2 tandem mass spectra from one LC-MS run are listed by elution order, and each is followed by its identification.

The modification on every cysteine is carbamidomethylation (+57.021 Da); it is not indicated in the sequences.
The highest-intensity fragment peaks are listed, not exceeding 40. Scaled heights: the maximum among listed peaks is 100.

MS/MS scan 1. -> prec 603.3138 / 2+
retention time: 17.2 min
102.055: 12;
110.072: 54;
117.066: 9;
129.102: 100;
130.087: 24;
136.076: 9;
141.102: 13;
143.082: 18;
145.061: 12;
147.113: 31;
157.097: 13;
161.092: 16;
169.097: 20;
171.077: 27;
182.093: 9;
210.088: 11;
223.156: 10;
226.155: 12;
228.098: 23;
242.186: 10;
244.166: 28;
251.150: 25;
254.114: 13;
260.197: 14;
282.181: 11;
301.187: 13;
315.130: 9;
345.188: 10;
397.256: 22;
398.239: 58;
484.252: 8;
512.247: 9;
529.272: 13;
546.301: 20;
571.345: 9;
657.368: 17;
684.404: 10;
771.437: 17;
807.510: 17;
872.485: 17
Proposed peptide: GSTSTSSSLHLK selected as M+1, probability 99%
Monoisotopic mass: 1203.6095 Da
Source protein: Telomerase protein component 1 (Tep1, P97499)
Residues: 2359-2370
Labelled peaks: 129.10: y(1)-H2O+, 110.07: immonium H, 147.11: y(1)+, 130.09: y(1)-NH3+, 228.10: b(3)-H2O+, 397.26: y(3)+, 771.44: y(7)+, 872.49: y(8)+, 260.20: y(2)+, 145.06: b(2)+, 684.40: y(6)+, 242.19: y(2)-H2O+, 117.07: a(2)+, 315.13: b(4)-H2O+

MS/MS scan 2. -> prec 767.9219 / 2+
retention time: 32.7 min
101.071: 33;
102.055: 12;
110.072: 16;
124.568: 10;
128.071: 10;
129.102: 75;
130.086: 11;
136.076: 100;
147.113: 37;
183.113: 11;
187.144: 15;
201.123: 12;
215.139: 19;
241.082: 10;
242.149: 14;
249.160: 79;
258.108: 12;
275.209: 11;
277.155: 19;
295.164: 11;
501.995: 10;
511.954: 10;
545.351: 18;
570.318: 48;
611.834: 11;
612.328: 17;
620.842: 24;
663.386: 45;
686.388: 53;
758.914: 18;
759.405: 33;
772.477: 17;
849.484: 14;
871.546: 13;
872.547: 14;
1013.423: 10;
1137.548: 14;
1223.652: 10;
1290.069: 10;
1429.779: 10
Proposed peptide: YLQEEVNINRKK selected as M+1, probability 95%
Monoisotopic mass: 1532.8311 Da
Source protein: Septin-9 (Septin9, Q80UG5)
Residues: 388-399
Labelled peaks: 136.08: immonium Y, 249.16: a(2)+, 129.10: y(1)-H2O+, 147.11: y(1)+, 101.07: immonium Q, 277.16: b(2)+, 545.35: y(4)+, 758.91: precursor-NH3++, 772.48: y(6)+, 872.55: y(7)+ 13C, 871.55: y(7)+, 102.06: immonium E, 130.09: y(1)-NH3+, 275.21: y(2)+

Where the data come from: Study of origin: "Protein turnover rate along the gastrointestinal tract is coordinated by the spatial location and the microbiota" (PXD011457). The origin of the sample is Mus musculus. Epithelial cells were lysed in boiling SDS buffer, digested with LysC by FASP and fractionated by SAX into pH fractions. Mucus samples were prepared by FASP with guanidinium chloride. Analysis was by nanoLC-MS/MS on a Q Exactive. Precursors were fragmented using HCD.